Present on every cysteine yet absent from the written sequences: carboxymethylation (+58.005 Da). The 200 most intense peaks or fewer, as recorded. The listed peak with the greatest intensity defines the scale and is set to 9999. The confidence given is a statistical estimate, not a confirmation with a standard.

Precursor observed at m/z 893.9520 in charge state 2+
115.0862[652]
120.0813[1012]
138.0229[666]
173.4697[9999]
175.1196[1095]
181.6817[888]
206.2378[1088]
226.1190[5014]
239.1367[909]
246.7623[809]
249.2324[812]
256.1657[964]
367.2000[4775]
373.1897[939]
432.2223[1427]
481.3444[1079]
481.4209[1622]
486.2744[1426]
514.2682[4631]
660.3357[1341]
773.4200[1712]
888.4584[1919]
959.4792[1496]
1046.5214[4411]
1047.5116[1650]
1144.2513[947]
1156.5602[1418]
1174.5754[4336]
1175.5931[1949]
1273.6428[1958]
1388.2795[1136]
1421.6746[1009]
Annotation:
| m/z | ion |
|---|---|
| 226.1190 | int(PQ) |
| 367.2000 | b3+ |
| 514.2682 | b4+ |
| 1046.5214 | y9+ |
| 1174.5754 | y10+ |
| 1273.6428 | y11+ |
| 773.4200 | y6+ |
| 959.4792 | y8+ |
| 432.2223 | y3+ |
| 486.2744 | a4+ |
| 1156.5602 | y10-H2O+ |
| 660.3357 | y5+ |
| 175.1196 | y1+ |
| 120.0813 | imm. F |
| 373.1897 | int(PQF) |
| 239.1367 | b2+ |
Candidate sequences:
1) [+27.9949]-LPQFVQSADLEVQER - 0.90
Modifications: formylation on the N-terminus | Formula: C78H123N21O27 | Precursor error: -0.2 ppm | Species: Homo sapiens | Residues whose order the peaks leave open: L1-P2, A8-D9, E11-V12, Q13-E14

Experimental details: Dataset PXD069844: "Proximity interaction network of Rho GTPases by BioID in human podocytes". Biological source: Homo sapiens. Doxycycline-induced BirA-Rho GTPase, 50 uM biotin 16 h, RIPA lysis, streptavidin pulldown, gel stacking band, trypsin digestion, nanoLC 3 h gradient, Orbitrap Fusion HCD, Mascot search. Sample conditions: material: immortalized podocytes, streptavidin pulldown; treatment: BioID bait Cdc42; genotype: wild type. The proteins had been digested by trypsin. Mass spectrometer: Orbitrap Fusion.